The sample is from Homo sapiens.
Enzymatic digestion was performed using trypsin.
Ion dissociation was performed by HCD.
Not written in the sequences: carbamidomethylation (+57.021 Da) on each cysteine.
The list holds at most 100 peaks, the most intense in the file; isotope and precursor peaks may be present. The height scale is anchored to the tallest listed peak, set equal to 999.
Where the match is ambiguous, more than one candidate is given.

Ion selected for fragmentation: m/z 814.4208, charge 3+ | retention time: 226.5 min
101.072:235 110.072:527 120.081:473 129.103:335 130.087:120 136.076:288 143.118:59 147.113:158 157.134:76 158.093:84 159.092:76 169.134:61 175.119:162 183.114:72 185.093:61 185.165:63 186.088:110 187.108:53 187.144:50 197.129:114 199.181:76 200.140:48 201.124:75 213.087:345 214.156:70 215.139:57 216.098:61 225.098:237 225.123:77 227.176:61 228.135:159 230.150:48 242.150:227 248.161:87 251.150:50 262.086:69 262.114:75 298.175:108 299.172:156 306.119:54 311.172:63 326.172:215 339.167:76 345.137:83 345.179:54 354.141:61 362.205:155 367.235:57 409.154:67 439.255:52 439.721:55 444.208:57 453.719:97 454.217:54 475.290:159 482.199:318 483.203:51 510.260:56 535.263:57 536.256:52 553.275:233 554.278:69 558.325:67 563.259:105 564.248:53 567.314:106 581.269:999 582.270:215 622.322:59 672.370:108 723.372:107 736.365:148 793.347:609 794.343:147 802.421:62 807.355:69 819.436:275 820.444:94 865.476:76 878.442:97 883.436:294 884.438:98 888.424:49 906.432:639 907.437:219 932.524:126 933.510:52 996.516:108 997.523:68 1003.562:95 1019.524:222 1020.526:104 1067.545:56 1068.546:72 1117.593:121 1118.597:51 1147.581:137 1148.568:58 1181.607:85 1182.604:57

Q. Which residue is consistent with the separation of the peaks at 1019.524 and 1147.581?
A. Measured gap 128.057 versus residue mass 128.059: a match to glutamine (Q).

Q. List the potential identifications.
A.
* HSEQVPDILQLNAIFNM(ox)LNTK - 99%

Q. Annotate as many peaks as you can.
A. Imm-Q at 101.072, Imm-H at 110.072, Imm-F at 120.081, y(1)-H2O+ at 129.103, y(1)-NH3+ at 130.087, y(1)+ at 147.113, internal NA-CO at 158.093, internal VP-CO at 169.134, internal PD-CO at 185.093, internal NA at 186.088, internal VP at 197.129, internal IL-CO at 199.181, internal QV-CO at 200.140, internal PD at 213.087, internal LQ-CO at 214.156, internal NT at 216.098, b(2)+ at 225.098, internal IL at 227.176, internal QV at 228.135, y(2)-H2O+ at 230.150, internal LQ at 242.150, y(2)+ at 248.161, internal NM(ox) at 262.086, internal LNA at 299.172, internal PDI at 326.172, y(3)-NH3+ at 345.179, b(3)+ at 354.141, y(3)+ at 362.205, internal FNM(ox) at 409.154, internal PDIL at 439.255, internal SEQV at 444.208, b(8)++ at 453.719, b(8)++ isotope at 454.217, y(4)+ at 475.290, b(4)+ at 482.199, b(4)+ isotope at 483.203, b(9)++ at 510.260, a(5)+ at 553.275, a(5)+ isotope at 554.278, y(5)-CH4SO+ at 558.325, b(5)-H2O+ at 563.259, b(5)-NH3+ at 564.248, internal PDILQ at 567.314, b(5)+ at 581.269, b(5)+ isotope at 582.270, y(5)+ at 622.322, y(6)-CH4SO+ at 672.370, b(13)++ at 723.372, y(6)+ at 736.365, b(7)+ at 793.347, y(7)-CH4SO+ at 819.436, y(7)-CH4SO+ isotope at 820.444, a(8)+ at 878.442, y(7)+ at 883.436, y(7)+ isotope at 884.438, b(8)-H2O+ at 888.424, b(8)+ at 906.432, b(8)+ isotope at 907.437, y(8)-CH4SO+ at 932.524, y(8)+ at 996.516, y(8)+ isotope at 997.523, y(9)-CH4SO+ at 1003.562, b(9)+ at 1019.524, b(9)+ isotope at 1020.526, y(9)+ at 1067.545, y(9)+ isotope at 1068.546, b(10)+ at 1147.581, y(10)+ at 1181.607, y(10)+ isotope at 1182.604